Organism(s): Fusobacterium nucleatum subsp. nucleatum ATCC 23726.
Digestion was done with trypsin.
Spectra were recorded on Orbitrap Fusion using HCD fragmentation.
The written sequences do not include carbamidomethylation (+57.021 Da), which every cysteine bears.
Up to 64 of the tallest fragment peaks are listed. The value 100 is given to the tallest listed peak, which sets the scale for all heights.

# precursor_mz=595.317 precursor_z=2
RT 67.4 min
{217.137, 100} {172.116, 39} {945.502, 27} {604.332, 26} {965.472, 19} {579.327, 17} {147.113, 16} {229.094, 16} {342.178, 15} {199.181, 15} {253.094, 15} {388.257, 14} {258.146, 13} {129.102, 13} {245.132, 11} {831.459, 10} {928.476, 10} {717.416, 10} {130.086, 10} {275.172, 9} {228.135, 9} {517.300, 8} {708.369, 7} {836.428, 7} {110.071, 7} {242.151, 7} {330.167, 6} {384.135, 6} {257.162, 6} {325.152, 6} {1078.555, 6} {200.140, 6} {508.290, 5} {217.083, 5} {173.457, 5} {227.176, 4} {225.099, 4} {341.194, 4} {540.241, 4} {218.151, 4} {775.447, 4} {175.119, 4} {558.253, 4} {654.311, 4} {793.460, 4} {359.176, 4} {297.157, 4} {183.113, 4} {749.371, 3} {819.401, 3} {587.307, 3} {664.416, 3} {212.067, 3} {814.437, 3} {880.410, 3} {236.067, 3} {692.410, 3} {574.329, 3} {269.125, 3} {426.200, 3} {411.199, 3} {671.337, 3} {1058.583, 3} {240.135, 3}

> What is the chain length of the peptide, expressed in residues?
A total of 10 residues.

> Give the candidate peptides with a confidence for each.
1. MINNLSELQK | near certain

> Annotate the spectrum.
y1-H2O at 129.102, y1-NH3 at 130.086, y1 at 147.113, int IN-CO at 200.140, int SE at 217.083, a2 at 217.137, int IN at 228.135, int NN at 229.094, int LQ at 242.151, b2 at 245.132, y2-H2O at 257.162, y2-NH3 at 258.146, y2 at 275.172, int LSE at 330.167, int INN at 342.178, b3 at 359.176, y3 at 388.257, y4 at 517.300, y5-NH3 at 587.307, y5 at 604.332, y6 at 717.416, y7-NH3 at 814.437, y7 at 831.459, y8-NH3 at 928.476, y8 at 945.502, y9 at 1058.583
Another precursor seems to contribute: ERPPVITIMGHVDHGK (3+, m/z 595.99): y3 at 341.194, b5 at 579.327, b6 at 692.410, y7 at 749.371, b7 at 793.460, y8 at 880.410